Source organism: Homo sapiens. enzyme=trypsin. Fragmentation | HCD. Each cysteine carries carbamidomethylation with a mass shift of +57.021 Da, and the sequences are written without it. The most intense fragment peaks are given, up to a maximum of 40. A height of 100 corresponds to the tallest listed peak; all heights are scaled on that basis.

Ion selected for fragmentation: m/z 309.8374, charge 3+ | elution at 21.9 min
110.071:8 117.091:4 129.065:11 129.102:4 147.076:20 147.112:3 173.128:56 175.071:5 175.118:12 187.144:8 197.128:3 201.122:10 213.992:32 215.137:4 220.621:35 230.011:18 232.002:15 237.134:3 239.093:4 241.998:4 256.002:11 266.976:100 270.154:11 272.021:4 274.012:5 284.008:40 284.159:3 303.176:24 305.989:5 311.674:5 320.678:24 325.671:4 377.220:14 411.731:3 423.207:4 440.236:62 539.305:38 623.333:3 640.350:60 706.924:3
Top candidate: SSLTVHQR
Confidence: near certain
Competing matches: n/a
Mods: none | Molecular formula: C38H66N14O13 | Calculated monoisotopic mass: 926.4934 Da | Precursor mass error: -3.2 ppm | Explained intensity: 60% | Bonds covered: 6 of 7 | Neutral mass: 926.490 Da | Stretches of unproven order: none
Peak assignments:
110.071 8 Imm-H
117.091 4 ?
129.065 11 ?
129.102 4 ?
147.076 20 a2
147.112 3 ?
173.128 56 internal-SL-CO
175.071 5 b2
175.118 12 y1
187.144 8 internal-LT-CO
197.128 3 internal-LT-H2O
201.122 10 internal-SL
213.992 32 ?
215.137 4 internal-LT
220.621 35 y3^2
230.011 18 ?
232.002 15 ?
237.134 3 internal-VH
239.093 4 ?
241.998 4 ?
256.002 11 ?
266.976 100 ?
270.154 11 y4^2
272.021 4 ?
274.012 5 ?
284.008 40 ?
284.159 3 ?
303.176 24 y2
305.989 5 ?
311.674 5 y5-H2O^2
320.678 24 y5^2
325.671 4 ?
377.220 14 y6^2
411.731 3 y7-H2O^2
423.207 4 y3-NH3
440.236 62 y3
539.305 38 y4
623.333 3 ?
640.350 60 y5
706.924 3 ?